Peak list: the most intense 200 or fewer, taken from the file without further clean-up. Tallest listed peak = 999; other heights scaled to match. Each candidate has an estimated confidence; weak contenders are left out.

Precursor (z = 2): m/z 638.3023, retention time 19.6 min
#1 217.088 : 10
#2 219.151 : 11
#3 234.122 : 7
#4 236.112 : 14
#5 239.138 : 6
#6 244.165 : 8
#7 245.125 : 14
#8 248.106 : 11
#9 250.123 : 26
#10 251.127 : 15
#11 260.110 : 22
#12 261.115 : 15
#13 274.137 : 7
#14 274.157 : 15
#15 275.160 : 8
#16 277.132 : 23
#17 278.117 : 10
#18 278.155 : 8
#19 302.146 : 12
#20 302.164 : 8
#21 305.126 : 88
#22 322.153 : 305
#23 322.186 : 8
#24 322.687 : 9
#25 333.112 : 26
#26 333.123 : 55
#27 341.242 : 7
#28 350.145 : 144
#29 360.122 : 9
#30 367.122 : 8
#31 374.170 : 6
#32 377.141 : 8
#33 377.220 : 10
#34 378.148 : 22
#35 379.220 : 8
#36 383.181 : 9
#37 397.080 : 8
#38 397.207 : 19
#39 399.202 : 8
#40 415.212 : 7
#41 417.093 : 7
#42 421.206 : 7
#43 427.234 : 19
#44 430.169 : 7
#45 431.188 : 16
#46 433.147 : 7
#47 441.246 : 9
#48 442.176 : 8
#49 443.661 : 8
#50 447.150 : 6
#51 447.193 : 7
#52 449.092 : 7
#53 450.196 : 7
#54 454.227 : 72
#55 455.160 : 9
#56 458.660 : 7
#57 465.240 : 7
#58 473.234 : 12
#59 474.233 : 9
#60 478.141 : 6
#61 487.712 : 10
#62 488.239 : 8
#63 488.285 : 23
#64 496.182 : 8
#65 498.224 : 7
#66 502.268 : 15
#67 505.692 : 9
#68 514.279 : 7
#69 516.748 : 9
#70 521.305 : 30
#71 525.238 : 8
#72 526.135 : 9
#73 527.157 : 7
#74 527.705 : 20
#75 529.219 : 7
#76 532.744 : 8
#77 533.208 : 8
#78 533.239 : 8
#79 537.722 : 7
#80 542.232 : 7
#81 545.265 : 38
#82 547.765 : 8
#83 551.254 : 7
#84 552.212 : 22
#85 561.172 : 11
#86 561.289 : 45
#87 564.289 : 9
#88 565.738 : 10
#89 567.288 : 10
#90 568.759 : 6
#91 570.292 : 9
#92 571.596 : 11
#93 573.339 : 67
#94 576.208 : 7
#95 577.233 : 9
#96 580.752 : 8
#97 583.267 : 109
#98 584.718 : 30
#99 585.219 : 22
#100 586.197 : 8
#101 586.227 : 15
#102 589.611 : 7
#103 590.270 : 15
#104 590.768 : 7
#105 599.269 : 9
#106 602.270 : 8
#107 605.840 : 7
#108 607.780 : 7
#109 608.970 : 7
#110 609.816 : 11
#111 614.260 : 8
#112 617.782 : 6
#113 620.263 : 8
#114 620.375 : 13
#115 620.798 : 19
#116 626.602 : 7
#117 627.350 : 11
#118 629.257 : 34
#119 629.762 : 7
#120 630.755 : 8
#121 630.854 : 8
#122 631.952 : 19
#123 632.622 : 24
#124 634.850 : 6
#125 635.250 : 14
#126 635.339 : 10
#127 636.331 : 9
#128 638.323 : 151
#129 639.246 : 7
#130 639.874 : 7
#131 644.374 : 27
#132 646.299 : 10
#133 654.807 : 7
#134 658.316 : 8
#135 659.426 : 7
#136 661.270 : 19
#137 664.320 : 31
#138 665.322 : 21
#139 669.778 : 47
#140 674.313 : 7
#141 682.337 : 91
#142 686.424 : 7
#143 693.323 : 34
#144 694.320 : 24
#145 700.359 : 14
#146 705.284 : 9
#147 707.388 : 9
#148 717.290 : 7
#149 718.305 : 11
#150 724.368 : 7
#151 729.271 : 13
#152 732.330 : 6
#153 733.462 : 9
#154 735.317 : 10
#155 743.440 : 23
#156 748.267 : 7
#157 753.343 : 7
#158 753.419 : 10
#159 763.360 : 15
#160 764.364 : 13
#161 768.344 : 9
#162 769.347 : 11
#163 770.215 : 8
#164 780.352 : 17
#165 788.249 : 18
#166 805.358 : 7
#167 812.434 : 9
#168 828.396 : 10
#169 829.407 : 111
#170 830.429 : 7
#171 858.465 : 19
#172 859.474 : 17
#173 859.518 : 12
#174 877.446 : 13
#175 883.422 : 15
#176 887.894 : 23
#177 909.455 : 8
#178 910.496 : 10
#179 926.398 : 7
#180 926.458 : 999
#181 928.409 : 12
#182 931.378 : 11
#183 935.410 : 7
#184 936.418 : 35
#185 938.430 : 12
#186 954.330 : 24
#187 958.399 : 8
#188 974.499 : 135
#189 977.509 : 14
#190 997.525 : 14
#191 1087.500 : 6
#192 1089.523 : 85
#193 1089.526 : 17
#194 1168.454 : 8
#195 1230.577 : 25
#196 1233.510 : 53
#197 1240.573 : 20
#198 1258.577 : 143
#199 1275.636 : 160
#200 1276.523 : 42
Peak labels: y8 (926.458), a2 (322.153), b2 (350.145), y7 (829.407), y5 (583.267), y6 (682.337), y4 (454.227), y9++ (545.265), internal-PFVEGY (693.323), y6-H2O (664.320), internal-PFVEGY iso1 (694.320), y6-H2O iso1 (665.322), y3 (397.207), y9 (1089.526), internal-PF (245.125), internal-PFVE (473.234), y7++ (415.212)
Top candidate: WYPFVEGYSK (confidence 0.99)
Modifications: none; Chemical formula: C64H82N12O16; Precursor mass error: -5.6 ppm; Matched intensity: 41%; Cleavages seen: 7 of 9; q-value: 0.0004

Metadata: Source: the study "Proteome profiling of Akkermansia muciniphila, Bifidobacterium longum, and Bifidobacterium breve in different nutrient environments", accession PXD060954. Sampled organism(s): Akkermansia muciniphila ATCC BAA-835. Recorded for this sample: strain: ATCC BAA-835; treatment: monoculture; medium: BHI base medium; material: cell pellet; time: 24 h. The protein sample was treated with trypsin for digestion. Mass spectrometer: timsTOF Pro.